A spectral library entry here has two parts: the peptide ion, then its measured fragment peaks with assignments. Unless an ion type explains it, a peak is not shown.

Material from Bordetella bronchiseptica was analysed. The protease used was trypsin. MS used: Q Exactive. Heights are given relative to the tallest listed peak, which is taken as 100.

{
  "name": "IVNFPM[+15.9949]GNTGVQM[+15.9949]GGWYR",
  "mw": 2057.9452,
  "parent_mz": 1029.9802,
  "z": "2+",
  "peaks": [[101.071, 9.83, "imm(Q)"], [120.081, 32.03, "imm(F)"], [136.076, 19.30, "imm(Y)"], [175.119, 46.17, "y1"], [185.165, 51.32, "a2"], [213.159, 57.37, "b2"], [327.203, 100.00, "b3"], [338.180, 18.58, "y2"], [446.274, 10.97, "a4"], [474.272, 10.93, "b4"], [638.305, 24.40, "y5"], [761.350, 17.83, "y14-CH4SO++"], [785.340, 14.28, "y6"], [793.351, 39.75, "y14++"], [849.406, 12.01, "y7-CH4SO"], [913.401, 22.94, "y7"], [926.480, 11.69, "b9-CH4SO"], [1005.491, 17.22, "y9-CH4SO"], [1106.542, 14.95, "y10-CH4SO"], [1170.536, 17.30, "y10"], [1277.603, 23.18, "y12-CH4SO"], [1341.605, 19.14, "y12"], [1585.694, 26.42, "y14"]]
}
Confidence in the match: 99%

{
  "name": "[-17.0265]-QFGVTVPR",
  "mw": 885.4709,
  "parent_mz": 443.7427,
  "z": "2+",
  "peaks": [[120.081, 30.00, "imm(F)"], [173.129, 9.70, "int(VT-CO)"], [175.118, 33.11, "y1"], [201.124, 9.94, "int(VT)"], [231.112, 23.55, "a2"], [255.144, 40.33, "y2-NH3"], [259.106, 26.00, "b2"], [272.171, 62.55, "y2"], [371.239, 17.13, "y3"], [472.287, 100.00, "y4"], [628.375, 17.70, "y6"]]
}
Confidence in the match: 99%

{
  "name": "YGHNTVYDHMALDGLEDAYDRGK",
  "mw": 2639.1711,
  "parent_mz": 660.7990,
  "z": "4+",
  "peaks": [[102.055, 28.79, "imm(E)"], [110.072, 100.00, "imm(H)"], [129.103, 7.60, "y1-H2O"], [136.076, 75.17, "imm(Y)"], [159.092, 7.80, "y4+++"], [358.151, 13.52, "b3"], [360.235, 13.54, "y3"], [409.182, 6.88, "b7-H2O++"], [468.212, 7.42, "b12+++"], [475.263, 17.59, "y4"], [544.232, 10.84, "b9++"], [573.246, 8.35, "b5"], [609.755, 5.94, "b10++"], [638.326, 32.24, "y5"], [672.315, 6.12, "b6"], [709.362, 22.77, "y6"], [787.836, 14.96, "b14++"], [824.389, 31.43, "y7"], [935.417, 7.39, "y8-H2O"], [950.400, 7.73, "b8"], [953.432, 19.94, "y8"]]
}
Confidence in the match: 99%

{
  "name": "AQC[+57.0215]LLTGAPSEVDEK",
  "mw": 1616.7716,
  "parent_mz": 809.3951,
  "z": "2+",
  "peaks": [[101.071, 16.50, "imm(Q)"], [129.103, 44.65, "y1-H2O"], [130.086, 15.88, "y1-NH3"], [133.043, 55.91, "imm(C(cam))"], [147.113, 34.67, "y1"], [183.076, 29.15, "b2-NH3"], [200.103, 99.27, "b2"], [258.145, 19.35, "y2-H2O"], [276.158, 16.86, "y2"], [296.125, 13.13, "int(PSE-H2O)"], [314.135, 21.20, "int(PSE)"], [360.133, 94.73, "b3"], [387.206, 17.86, "int(C[+57.0215]LL)"], [391.181, 33.57, "y3"], [413.202, 26.37, "int(PSEV)"], [473.220, 18.03, "b4"], [490.249, 16.22, "y4"], [528.234, 28.34, "int(PSEVD)"], [785.363, 16.53, "y7-H2O"], [803.379, 100.00, "y7"], [874.416, 21.19, "y8"], [931.436, 50.10, "y9"], [1032.485, 84.77, "y10"], [1145.560, 40.43, "y11"], [1258.657, 15.23, "y12"], [1418.693, 15.82, "y13"]]
}
Confidence in the match: 99%

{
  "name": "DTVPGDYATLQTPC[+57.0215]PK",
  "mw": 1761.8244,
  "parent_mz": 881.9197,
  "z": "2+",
  "peaks": [[127.087, 10.35, "int(PG-CO)"], [129.103, 12.65, "y1-H2O"], [133.043, 7.09, "imm(C(cam))"], [136.076, 13.39, "imm(Y)"], [147.113, 9.37, "y1"], [155.082, 22.11, "int(PG)"], [189.087, 19.34, "a2"], [199.071, 44.09, "b2-H2O"], [217.082, 34.33, "b2"], [226.155, 17.31, "y2-H2O"], [244.166, 48.49, "y2"], [254.150, 12.05, "int(VPG)"], [258.090, 18.05, "int(PC[+57.0215])"], [270.109, 100.00, "int(PGD)"], [298.140, 31.15, "b3-H2O"], [404.195, 11.66, "y3"], [433.172, 23.71, "int(PGDY)"], [501.250, 70.75, "y4"], [504.210, 27.05, "int(PGDYA)"], [602.297, 38.06, "y5"], [605.258, 5.73, "int(PGDYAT)"], [712.348, 5.58, "y6-H2O"], [713.331, 9.85, "y6-NH3"], [715.345, 9.89, "y13-H2O++"], [724.347, 28.54, "y13++"], [730.356, 27.98, "y6"], [843.438, 25.59, "y7"], [944.487, 45.73, "y8"], [1015.523, 33.84, "y9"], [1178.591, 15.58, "y10"], [1350.640, 15.45, "y12"], [1447.691, 34.55, "y13"], [1448.689, 38.21, "y13 13C"]]
}
Confidence in the match: 99%

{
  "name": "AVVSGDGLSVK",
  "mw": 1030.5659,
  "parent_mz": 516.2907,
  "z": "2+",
  "peaks": [[129.103, 78.91, "y1-H2O"], [130.086, 6.62, "y1-NH3"], [143.118, 100.00, "a2"], [147.113, 16.46, "y1"], [171.113, 54.54, "b2"], [270.181, 6.26, "b3"], [286.141, 3.87, "int(DGL)"], [333.214, 10.58, "y3"], [339.207, 6.32, "b4-H2O"], [503.320, 8.87, "y5"], [675.367, 11.89, "y7"], [762.400, 34.72, "y8"], [861.468, 20.76, "y9"]]
}
Confidence in the match: 99%